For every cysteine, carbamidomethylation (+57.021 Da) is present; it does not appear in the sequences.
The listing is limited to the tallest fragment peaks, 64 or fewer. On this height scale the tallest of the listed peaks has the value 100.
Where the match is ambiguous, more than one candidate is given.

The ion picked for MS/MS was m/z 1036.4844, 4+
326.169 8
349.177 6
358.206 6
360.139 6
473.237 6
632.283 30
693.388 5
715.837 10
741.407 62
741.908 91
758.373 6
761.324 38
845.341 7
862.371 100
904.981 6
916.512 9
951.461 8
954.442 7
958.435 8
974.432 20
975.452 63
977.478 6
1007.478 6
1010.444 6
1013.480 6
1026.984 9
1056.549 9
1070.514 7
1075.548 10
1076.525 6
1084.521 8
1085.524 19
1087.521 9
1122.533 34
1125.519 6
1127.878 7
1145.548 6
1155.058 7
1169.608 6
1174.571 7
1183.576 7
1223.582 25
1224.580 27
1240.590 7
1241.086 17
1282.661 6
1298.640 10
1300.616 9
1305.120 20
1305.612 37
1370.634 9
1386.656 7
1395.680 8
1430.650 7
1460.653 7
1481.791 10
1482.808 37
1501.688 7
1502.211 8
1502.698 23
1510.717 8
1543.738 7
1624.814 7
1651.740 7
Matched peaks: 358.206: y3, 360.139: b3, 632.283: y5, 715.837: b14(2+), 761.324: y6, 845.341: y7-NH3, 862.371: y7, 951.461: b18-NH3(2+), 958.435: y8-NH3, 974.432: b8, 975.452: y8, 1087.521: b9, 1122.533: y9, 1155.058: b21(2+), 1174.571: b22-H2O(2+), 1183.576: b22(2+), 1223.582: y10, 1224.580: b32(3+), 1241.086: b23(2+), 1305.612: b24(2+), 1370.634: y11, 1430.650: b14, 1460.653: b26(2+), 1502.211: b27-H2O(2+), 1502.698: b27-NH3(2+), 1543.738: b15
Proposed peptide: TEELKEEDIGTGAGLFEVN(deam)KFGDEYFTFITECNNPK - 0.60; else TEELKEEDIGTGAGLFEVNKFGDEYFTFITECNNPK picked at isotope +1 - 0.30
Either deamidation, or the instrument picked a heavier isotope.
Protein: T-complex protein 1 subunit gamma (NEMVEDRAFT_v1g237354, A7SLL4) | Location: 332-367 | Protein's organism: Nematostella vectensis | Neutral mass: 4141.908 Da

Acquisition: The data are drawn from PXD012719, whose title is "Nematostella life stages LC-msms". This one is from Nematostella vectensis. Protease used: trypsin. Peptides were fragmented with HCD and the spectra were recorded on Q Exactive.